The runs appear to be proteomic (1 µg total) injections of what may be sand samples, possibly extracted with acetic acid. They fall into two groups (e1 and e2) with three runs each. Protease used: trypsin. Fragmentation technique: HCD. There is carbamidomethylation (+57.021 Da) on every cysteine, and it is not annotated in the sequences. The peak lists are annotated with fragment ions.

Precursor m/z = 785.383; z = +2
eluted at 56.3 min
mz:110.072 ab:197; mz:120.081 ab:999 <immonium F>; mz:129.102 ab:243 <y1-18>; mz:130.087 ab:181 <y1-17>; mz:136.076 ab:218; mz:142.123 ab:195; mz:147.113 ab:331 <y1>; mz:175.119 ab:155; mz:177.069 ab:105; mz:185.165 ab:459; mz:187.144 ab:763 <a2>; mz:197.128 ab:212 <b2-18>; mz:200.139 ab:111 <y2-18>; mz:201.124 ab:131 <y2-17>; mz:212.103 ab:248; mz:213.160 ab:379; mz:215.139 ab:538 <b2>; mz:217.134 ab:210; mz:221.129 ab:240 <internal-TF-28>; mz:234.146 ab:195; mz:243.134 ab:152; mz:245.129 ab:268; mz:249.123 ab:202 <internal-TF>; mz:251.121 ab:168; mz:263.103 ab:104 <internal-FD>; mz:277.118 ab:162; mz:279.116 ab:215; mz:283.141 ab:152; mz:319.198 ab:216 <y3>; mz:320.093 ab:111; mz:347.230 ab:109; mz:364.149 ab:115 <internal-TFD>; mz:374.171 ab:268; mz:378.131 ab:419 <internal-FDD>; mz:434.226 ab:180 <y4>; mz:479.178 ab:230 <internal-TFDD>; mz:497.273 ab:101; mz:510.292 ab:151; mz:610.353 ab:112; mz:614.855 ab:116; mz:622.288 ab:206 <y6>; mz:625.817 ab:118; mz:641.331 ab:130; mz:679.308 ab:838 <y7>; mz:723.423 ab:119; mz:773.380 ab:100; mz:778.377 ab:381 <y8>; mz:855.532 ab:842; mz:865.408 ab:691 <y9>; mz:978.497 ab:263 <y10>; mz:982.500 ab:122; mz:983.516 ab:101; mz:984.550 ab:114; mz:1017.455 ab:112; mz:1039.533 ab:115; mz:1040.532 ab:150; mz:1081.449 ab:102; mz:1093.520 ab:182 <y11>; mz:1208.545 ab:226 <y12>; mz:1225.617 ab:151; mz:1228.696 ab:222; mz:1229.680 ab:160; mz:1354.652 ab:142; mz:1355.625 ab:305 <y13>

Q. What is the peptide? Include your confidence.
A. ITFDDLSVGGMDTAK (90%)

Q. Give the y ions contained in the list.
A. y1, y3, y4, y6, y7, y8, y9, y10, y11, y12 and y13.